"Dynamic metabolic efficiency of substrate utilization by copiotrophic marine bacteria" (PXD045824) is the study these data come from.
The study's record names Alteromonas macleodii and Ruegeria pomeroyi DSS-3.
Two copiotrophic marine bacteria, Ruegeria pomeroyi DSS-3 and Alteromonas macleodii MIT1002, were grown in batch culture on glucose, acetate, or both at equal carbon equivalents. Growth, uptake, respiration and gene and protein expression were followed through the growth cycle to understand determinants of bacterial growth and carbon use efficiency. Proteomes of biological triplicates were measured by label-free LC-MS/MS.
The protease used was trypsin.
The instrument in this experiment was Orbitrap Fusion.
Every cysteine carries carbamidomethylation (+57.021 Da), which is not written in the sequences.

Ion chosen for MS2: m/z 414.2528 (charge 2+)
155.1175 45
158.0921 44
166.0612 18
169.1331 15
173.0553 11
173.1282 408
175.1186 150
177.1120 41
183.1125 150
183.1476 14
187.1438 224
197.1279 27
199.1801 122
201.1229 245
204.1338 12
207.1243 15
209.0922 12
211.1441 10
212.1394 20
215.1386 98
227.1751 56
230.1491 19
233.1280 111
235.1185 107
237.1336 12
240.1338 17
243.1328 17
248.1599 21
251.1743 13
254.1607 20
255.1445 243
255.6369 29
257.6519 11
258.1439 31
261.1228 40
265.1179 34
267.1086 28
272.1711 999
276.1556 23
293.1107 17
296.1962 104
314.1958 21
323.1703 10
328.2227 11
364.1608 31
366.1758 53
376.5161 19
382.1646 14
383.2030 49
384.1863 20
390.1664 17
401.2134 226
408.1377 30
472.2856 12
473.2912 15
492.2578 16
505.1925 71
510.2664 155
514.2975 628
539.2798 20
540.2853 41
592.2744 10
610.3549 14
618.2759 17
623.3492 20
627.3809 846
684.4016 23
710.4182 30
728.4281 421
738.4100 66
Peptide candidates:
1. VTLIEPR | medium, 75%
2. VTLLEPR | very low, 20%
Mass alone cannot separate the I and L versions.
Observed mass: 826.491 Da
What each peak is (top candidate):
158.09: y1-NH3
173.13: a2
175.12: y1
183.11: b2-H2O
187.14: internal-TL-CO
197.13: internal-TL-H2O
199.18: internal-LI-CO
201.12: b2
215.14: internal-TL
227.18: internal-LI
243.13: internal-IE
254.16: y2-H2O
255.14: y2-NH3
257.65: y4 2+
272.17: y2
296.20: b3-H2O
314.20: y5 2+
328.22: internal-TLI
383.20: y3-H2O
384.19: y3-NH3
401.21: y3
514.30: y4
610.35: y5-NH3
627.38: y5
710.42: y6-H2O
728.43: y6